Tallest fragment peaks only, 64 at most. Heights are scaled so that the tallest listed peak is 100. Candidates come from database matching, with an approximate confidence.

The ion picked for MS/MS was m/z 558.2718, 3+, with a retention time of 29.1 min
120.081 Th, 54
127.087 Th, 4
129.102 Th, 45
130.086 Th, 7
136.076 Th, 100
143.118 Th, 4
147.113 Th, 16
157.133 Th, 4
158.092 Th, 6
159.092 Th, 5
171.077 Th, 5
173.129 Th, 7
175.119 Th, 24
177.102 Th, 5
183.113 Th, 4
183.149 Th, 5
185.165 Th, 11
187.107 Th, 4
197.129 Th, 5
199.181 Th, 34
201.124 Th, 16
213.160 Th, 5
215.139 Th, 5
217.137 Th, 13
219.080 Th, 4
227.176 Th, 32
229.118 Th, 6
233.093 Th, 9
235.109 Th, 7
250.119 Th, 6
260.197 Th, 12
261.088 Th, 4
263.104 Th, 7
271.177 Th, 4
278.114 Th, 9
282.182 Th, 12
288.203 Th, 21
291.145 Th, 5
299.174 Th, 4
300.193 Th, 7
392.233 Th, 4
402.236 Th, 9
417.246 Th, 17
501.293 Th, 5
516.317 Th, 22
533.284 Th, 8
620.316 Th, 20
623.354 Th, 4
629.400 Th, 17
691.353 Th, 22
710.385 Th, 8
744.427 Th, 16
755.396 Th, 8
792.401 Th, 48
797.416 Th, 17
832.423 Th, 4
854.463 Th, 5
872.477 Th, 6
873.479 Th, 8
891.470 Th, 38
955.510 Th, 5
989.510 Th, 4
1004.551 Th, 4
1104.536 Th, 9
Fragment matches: y(1) +R (175.12); y(2) +I (288.20); y(3) +E (417.25); y(4) +V (516.32); y(5) +L (629.40); y(6) +D (744.43); y(8) +NM (989.51); y(9) +D (1104.54); b(2) +YN (278.11); y(1)-NH3 (158.09); y(2)-NH3 (271.18); b(2)-NH3 (261.09); a(2) (250.12); imm. Y (136.08)
Assignment: YNYKDNMDLVEIR
Match confidence: 99%
Modifications: none; Formula: C73H113N19O24S; Calculated mass: 1671.7927 Da; Intensity explained: 31%; Bonds covered: 9 of 12; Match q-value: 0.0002; Measured neutral mass: 1671.794 Da

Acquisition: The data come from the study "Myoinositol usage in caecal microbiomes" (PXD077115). The sample was prepared from Gallus gallus. Sample details: material: enrichment culture cell pellet from caecal digesta; treatment: 13C-labelled myo-inositol, 1 mM; dose: 1 mM; time: 8 hour incubation; medium: anaerobic minimal medium, 39 °C. Proteolysis was carried out with trypsin. Acquisition: HCD on Q Exactive HF.